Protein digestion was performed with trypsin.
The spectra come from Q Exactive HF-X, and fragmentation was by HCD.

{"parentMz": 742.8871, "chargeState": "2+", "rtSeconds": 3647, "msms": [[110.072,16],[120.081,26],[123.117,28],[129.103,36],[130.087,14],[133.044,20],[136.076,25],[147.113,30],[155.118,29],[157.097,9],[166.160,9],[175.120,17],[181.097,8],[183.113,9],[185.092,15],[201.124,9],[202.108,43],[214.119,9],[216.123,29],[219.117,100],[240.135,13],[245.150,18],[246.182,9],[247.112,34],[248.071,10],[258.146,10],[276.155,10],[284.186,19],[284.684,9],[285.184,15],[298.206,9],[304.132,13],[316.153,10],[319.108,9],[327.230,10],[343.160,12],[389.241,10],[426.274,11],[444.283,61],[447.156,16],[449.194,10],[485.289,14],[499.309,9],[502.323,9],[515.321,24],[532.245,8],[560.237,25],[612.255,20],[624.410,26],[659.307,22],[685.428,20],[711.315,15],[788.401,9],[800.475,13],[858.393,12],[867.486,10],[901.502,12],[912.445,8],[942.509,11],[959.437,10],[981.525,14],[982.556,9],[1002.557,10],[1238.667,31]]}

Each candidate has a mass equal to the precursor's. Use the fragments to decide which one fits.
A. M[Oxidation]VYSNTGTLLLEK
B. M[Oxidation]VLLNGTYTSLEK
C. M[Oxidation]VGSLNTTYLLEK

M[Oxidation]VGSLNTTYLLEK, choice C. Matched fragment ions of the b and y series: 6 for A, 5 for B and 9 for C.

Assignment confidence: 99%
Matched peaks: 219.117 -> a2 | 129.103 -> y1-H2O | 247.112 -> b2 | 1238.667 -> y11 | 147.113 -> y1 | 136.076 -> immonium Y | 130.087 -> y1-NH3 | 981.525 -> y8 | 304.132 -> b3 | 240.135 -> b3-CH4SO | 389.241 -> y3 | 867.486 -> y7 | 258.146 -> y2-H2O | 276.155 -> y2 | 183.113 -> b2-CH4SO | 502.323 -> y4